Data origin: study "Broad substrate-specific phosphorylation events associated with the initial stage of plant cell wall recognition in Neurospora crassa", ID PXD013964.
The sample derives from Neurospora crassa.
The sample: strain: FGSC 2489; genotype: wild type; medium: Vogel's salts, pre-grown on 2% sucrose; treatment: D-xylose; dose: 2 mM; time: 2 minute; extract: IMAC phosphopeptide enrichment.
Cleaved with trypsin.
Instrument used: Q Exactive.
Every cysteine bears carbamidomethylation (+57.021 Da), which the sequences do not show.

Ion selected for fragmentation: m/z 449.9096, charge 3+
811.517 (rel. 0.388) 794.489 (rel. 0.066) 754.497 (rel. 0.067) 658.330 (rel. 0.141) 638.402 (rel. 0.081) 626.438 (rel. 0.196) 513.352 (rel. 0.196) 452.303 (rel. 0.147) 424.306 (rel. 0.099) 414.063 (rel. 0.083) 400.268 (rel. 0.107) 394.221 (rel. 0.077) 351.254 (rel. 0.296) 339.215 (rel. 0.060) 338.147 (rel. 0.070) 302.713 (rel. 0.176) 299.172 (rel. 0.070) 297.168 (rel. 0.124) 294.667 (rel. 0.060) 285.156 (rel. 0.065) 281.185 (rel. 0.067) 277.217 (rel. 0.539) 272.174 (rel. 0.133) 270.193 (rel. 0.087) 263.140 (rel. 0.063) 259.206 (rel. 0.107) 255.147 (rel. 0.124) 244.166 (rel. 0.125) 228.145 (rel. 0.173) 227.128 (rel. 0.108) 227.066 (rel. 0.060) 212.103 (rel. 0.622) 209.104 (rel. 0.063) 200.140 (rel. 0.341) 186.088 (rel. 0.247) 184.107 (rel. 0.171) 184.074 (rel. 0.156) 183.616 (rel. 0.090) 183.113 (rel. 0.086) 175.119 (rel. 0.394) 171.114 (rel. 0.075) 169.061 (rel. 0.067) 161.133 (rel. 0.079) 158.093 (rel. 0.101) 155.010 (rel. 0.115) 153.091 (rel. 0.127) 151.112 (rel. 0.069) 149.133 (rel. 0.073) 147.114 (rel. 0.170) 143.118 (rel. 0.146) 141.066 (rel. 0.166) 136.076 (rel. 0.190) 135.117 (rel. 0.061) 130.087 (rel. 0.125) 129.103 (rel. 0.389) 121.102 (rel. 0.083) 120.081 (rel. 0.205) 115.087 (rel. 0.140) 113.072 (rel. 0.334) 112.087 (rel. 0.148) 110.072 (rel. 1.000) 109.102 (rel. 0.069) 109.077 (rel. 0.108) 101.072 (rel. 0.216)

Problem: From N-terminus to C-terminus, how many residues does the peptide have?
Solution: Residue count: 12.

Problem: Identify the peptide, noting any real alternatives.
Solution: S(+79.97)AANIGQLLRPK (prob. 0.99)

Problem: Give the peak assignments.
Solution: 101.072 [Imm-Q], 112.087 [Imm-R-NH3], 129.103 [y1-H2O], 130.087 [y1-NH3], 141.066 [b2-H3PO4], 147.114 [y1], 212.103 [b3-H3PO4], 244.166 [y2], 285.156 [internal-NIG], 299.172 [internal-ANI], 400.268 [y3], 513.352 [y4], 626.438 [y5], 754.497 [y6], 794.489 [y7-NH3], 811.517 [y7]

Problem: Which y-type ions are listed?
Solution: y1, y2, y3, y4, y5, y6 and y7.

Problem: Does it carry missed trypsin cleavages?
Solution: None present.

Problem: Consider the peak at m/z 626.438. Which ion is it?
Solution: Ion y5 is the peak at m/z 626.438: the last 5 residues (LLRPK), charge 1+.